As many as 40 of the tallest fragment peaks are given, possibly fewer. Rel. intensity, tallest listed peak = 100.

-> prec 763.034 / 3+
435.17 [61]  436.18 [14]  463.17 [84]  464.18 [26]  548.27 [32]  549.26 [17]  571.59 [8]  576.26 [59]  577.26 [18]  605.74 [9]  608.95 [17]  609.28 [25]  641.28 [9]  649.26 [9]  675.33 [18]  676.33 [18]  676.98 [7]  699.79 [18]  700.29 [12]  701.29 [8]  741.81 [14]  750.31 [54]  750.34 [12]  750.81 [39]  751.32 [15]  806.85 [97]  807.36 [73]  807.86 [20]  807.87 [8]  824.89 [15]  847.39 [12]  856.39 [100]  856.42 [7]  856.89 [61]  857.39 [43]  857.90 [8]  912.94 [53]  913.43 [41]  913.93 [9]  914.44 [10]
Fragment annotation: 463.17 = b4 | 464.18 = b4 iso1 | 571.59 = y15³⁺ | 576.26 = b5 | 577.26 = b5 iso1 | 605.74 = y10²⁺ | 609.28 = y16³⁺ | 641.28 = y5 | 649.26 = y11²⁺ | 675.33 = b6 | 676.98 = y18³⁺ | 699.79 = y12²⁺ | 750.31 = y13²⁺ | 806.85 = y14²⁺ | 856.39 = y15²⁺ | 912.94 = y16²⁺
Peptide call: [-17.0265]-QFGFIVLTTSHGIM[+15.9949]DHEEAR
Certainty: highly likely, 90%
Modifications: cyclisation to pyroglutamate on the N-terminus and oxidation on M14; Elemental formula: C101H151N27O32S; Monoisotopic mass: 2286.0739 Da; Bond coverage: 9 of 19; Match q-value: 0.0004; From protein: 40S small subunit ribosomal protein uS8 (A0A7L5NWM3); Position in protein: 98-117; Neutral mass: 2286.080 Da; Residues the ladder does not order: Q1-F2, G3-F4, H11-D15, H16-R20

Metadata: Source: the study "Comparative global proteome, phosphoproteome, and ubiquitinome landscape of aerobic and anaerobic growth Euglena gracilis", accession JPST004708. The sample comes from Euglena gracilis. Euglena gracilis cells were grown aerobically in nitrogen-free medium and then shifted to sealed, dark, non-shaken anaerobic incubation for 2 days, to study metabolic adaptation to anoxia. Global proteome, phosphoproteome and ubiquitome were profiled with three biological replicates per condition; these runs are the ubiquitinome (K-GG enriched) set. Recorded for this sample: strain: NIES-48; material: cells; treatment: aerobic; medium: nitrogen-free modified Cramer-Myers medium pH 3.5; extract: K-epsilon-GG ubiquitin remnant peptide enrichment; method: timsTOF HT, 60 min gradient, DDA. Cleavage enzyme: trypsin. MS2 resolution: low (0.5 m/z tolerance).